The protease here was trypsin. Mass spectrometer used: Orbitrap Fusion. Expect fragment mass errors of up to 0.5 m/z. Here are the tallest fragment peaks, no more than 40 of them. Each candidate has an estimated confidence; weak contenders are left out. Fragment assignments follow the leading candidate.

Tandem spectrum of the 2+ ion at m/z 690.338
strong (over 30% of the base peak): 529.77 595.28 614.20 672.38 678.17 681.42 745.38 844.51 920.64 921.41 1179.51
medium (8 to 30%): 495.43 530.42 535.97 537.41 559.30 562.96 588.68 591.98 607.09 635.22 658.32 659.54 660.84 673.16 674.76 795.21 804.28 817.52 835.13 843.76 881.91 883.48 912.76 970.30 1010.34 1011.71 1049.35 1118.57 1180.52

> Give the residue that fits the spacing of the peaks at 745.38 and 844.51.
Subtraction gives 99.13, which matches the residue mass of valine (V) (99.07).

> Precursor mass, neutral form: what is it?
Multiplying (m/z − 1.00728) by 2 gives a neutral mass of 1378.661 Da.

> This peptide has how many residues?
A total of 13 residues.

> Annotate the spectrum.
559.30 is y5, 635.22 is b6, 658.32 is y6, 681.42 is prec-H2O++, 745.38 is y7, 844.51 is y8, 1049.35 is b10, 1179.51 is y11, 1180.52 is y11 M+1

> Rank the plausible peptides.
AEDGYVSVEVSPK (99%)

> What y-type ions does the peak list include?
y5, y6, y7, y8 and y11.

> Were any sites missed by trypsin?
None.

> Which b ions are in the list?
b6 and b10.

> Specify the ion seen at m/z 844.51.
mz=844.51; ion=y8; description=the last 8 residues (VSVEVSPK), charge 1+